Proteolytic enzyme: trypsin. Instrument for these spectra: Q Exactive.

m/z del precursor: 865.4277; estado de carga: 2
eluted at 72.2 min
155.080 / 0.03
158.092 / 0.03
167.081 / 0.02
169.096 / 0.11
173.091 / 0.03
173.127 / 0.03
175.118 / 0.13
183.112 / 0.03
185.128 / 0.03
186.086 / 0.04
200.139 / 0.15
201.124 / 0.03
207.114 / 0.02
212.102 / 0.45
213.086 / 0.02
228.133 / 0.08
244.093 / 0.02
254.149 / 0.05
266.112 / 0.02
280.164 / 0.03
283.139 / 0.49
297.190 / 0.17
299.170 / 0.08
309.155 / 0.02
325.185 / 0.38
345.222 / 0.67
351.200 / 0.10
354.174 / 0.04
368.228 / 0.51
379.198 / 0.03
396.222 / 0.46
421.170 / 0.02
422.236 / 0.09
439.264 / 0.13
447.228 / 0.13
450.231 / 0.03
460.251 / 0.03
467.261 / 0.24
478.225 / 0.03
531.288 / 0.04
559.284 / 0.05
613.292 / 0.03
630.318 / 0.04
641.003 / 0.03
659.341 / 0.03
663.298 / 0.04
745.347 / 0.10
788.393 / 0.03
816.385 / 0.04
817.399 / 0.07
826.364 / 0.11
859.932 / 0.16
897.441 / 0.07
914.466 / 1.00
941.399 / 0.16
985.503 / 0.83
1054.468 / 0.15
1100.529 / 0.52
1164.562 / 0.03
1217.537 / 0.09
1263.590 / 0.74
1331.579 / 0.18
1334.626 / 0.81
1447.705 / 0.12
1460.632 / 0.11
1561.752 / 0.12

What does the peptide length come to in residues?
A total of 17 residues.

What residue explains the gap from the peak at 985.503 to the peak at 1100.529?
Observed difference: 115.026. Matching residue: aspartate (D). Residue mass: 115.027.

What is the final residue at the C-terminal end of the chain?
R = arginine.

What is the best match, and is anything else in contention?
APNIAYDAPGTQADGLR
Match confidence: firm, 99%

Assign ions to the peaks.
| m/z | ion |
|---|---|
| 914.466 | y9 |
| 985.503 | y10 |
| 1334.626 | y13 |
| 1263.590 | y12 |
| 345.222 | y3 |
| 1100.529 | y11 |
| 368.228 | a4 |
| 283.139 | b3 |
| 396.222 | b4 |
| 212.102 | internal-PN |
| 325.185 | internal-PNI |
| 467.261 | b5 |
| 200.139 | internal-NI-CO |
| 439.264 | a5 |
| 175.118 | y1 |
| 1447.705 | y14 |
| 1561.752 | y15 |
| 169.096 | b2 |
| 745.347 | b7 |
| 228.133 | internal-NI |
| 299.170 | internal-NIA |
| 897.441 | y9-NH3 |
| 559.284 | internal-PNIAY |
| 816.385 | b8 |
| 531.288 | y5 |
| 630.318 | b6 |
| 788.393 | a8 |
| 613.292 | b6-NH3 |
| 450.231 | b5-NH3 |
| 659.341 | y6 |
| 185.128 | internal-IA |
| 460.251 | y4 |
| 158.092 | y1-NH3 |
| 379.198 | b4-NH3 |
| 155.080 | internal-PG |
| 421.170 | internal-AYDA |
| 266.112 | b3-NH3 |
| 244.093 | internal-ADG |

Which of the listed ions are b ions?
b2, b3, b4, b5, b6, b7 and b8.

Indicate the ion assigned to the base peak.
The signal at m/z 914.466 corresponds to y9, namely the last 9 residues (PGTQADGLR), charge 1+.

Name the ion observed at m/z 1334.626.
m/z 1334.626 is identified as y13, representing the last 13 residues (AYDAPGTQADGLR), charge 1+.